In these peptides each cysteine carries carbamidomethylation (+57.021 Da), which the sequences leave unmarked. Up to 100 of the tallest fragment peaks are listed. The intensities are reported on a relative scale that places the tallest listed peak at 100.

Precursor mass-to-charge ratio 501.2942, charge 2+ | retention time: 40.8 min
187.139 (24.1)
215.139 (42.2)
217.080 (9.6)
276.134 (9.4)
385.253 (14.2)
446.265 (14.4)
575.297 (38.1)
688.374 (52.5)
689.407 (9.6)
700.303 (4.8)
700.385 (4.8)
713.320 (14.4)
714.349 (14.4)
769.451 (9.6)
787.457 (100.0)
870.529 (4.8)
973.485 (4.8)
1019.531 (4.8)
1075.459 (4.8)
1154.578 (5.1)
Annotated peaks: 446.265 y4+; 575.297 y5+; 688.374 y6+; 787.457 y7+; 215.139 b2+; 769.451 y7-H2O+
Proposed peptides:
1. TLVLEGLEK (0.99)
PTMs: none; Formula: C45H80N10O15; Monoisotopic mass: 1000.5805 Da; Precursor mass error: -6.6 ppm; Intensity explained: 66%; Bond coverage: 4 of 8; Measured neutral mass: 1000.574 Da; Order not fixed by the main ion series: T1-L2, G6-K9

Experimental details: Protease used: trypsin.